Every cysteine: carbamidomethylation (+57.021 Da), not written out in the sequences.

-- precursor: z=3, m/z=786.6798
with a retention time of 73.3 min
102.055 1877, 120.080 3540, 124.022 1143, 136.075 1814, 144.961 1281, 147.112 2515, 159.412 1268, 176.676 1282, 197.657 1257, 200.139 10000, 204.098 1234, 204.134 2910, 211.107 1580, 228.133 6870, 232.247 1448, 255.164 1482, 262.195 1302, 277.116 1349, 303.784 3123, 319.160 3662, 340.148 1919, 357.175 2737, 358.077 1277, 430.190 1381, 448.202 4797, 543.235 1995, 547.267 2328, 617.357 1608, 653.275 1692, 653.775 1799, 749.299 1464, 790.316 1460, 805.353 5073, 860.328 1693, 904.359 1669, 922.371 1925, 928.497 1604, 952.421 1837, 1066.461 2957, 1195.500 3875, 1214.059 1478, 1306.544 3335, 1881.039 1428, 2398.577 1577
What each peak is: {"imm E": 102.055, "imm F": 120.080, "imm Y": 136.075, "y1": 147.112, "a2": 200.139, "y2": 204.134, "b2-NH3": 211.107, "b2": 228.133, "internal FE": 277.116, "y3": 319.160, "b3-NH3": 340.148, "b3": 357.175, "y4-H2O": 430.190, "y4": 448.202, "b5": 543.235, "y5": 547.267, "y11-H2O++": 653.275, "y11-NH3++": 653.775, "y7": 805.353, "b8-H2O": 904.359, "b8": 922.371, "y8": 952.421, "y9": 1066.461, "y10": 1195.500, "y11-NH3": 1306.544}
Best hit: NLEADYDTLQENFEEVEDGK
Match confidence: firm
Mods: none
Chemical formula: C100H148N24O42
Calculated mass: 2357.0183 Da
Share of listed intensity explained: 73%
Bonds covered: 13 of 19
Protein match: Myosin heavy chain, striated muscle-like isoform X1 (LOC116299520, A0A6P8IE54)
Observed mass: 2357.018 Da

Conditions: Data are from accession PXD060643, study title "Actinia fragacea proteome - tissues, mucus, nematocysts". Derived from Actinia fragacea. Recorded for this sample: extract: SDT buffer protein extract, trypsin digest. Digestion was done with trypsin. Precursors were fragmented using HCD; instrument: Q Exactive HF.